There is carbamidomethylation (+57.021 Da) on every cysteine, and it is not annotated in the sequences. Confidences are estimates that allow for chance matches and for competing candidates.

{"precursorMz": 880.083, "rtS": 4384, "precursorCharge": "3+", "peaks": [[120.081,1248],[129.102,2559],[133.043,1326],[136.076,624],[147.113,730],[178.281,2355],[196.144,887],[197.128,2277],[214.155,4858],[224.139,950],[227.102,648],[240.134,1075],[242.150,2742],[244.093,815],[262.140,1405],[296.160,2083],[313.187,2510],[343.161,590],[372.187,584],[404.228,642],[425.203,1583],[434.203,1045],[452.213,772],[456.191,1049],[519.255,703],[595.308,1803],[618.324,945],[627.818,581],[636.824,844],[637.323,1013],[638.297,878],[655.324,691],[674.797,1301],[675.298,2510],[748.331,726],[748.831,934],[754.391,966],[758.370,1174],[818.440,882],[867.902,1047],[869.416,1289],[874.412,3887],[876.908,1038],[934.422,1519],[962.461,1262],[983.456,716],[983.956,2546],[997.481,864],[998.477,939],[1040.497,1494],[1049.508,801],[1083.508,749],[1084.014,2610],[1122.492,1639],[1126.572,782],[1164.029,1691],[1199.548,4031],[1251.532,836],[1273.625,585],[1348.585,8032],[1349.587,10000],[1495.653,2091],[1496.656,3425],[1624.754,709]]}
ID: QLACSIVDQKFPECGFYGLYDK
Chance of being right: 0.99
Mods: only the fixed ones | Explained intensity: 70% | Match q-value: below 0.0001 | Stretches of unproven order: Q1-L2, S5-I6, V7-K10, G15-F16, G18-L19
Fragment ions: 120.081 immonium F; 129.102 y1-H2O; 133.043 immonium C(cam); 136.076 immonium Y; 147.113 y1; 214.155 a2; 224.139 b2-H2O; 227.102 internal PE; 242.150 b2; 244.093 internal DQ; 262.140 y2; 296.160 b3-NH3; 313.187 b3; 343.161 internal VDQ; 372.187 internal DQK; 404.228 internal QKF; 425.203 y3; 456.191 b4-NH3; 519.255 internal DQKF; 595.308 y5; 636.824 b11-H2O++; 637.323 b11-H2O++ M+1; 655.324 b6-H2O; 674.797 y11++; 748.331 y12++; 748.831 y12++ M+1; 754.391 b7-H2O; 758.370 y6; 867.902 y14-NH3++; 869.416 b8-H2O; 874.412 parent-NH3+++; 962.461 y8; 983.456 y16++; 997.481 b9-H2O; 998.477 b9-H2O M+1; 1083.508 y18++; 1122.492 y9; 1251.532 y10; 1273.625 b11-NH3; 1348.585 y11; 1349.587 y11 M+1; 1495.653 y12; 1496.656 y12 M+1

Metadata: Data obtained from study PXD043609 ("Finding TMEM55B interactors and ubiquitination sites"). Material from Homo sapiens was analysed. Recorded for this sample: strain: U2OS; material: cells; genotype: overexpression of TMEM55B-GFP; extract: GFP immunoprecipitation, gel bands. The peptides result from digestion with trypsin. Mass spectrometer Orbitrap Fusion Lumos, fragmentation HCD.